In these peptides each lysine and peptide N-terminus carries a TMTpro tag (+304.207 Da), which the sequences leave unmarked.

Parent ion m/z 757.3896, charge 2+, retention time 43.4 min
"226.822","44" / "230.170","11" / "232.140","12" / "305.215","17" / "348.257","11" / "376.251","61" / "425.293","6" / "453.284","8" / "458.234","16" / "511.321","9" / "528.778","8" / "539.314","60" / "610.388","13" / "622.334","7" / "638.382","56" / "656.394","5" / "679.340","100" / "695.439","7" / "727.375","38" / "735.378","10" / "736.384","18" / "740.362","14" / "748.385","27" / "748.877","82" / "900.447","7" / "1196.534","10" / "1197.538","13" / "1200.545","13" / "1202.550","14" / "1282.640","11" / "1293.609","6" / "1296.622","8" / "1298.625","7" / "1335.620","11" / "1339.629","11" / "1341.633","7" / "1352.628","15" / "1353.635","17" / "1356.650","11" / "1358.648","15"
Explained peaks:
y2: 232.140
y4: 458.234
b3: 622.334
b5: 900.447
b6++: 528.778
b8: 1282.640
y6-H2O: 727.375
precursor-H2O++: 748.385
precursor-NH3++: 748.877
cleaved tag: 305.215
Sequence: STEFMRPEGR, probability 0.90
Modified residues: only the fixed ones | Precursor error: -2.2 ppm | Share of listed intensity explained: 27% | Cleavages seen: 4 of 9 | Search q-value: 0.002 | Taxon: Bdellovibrio bacteriovorus | Precursor neutral mass: 1512.765 Da

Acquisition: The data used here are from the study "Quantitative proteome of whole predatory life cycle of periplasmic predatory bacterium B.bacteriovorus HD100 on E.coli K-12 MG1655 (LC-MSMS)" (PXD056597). Origin (species): Bdellovibrio bacteriovorus HD100. Sample details: strain: HD100 and K-12 MG1655; material: cell pellet; genotype: wild type; medium: Ca/HEPES buffer. Enzyme used for proteolysis: trypsin. These spectra were measured on Orbitrap Fusion Lumos.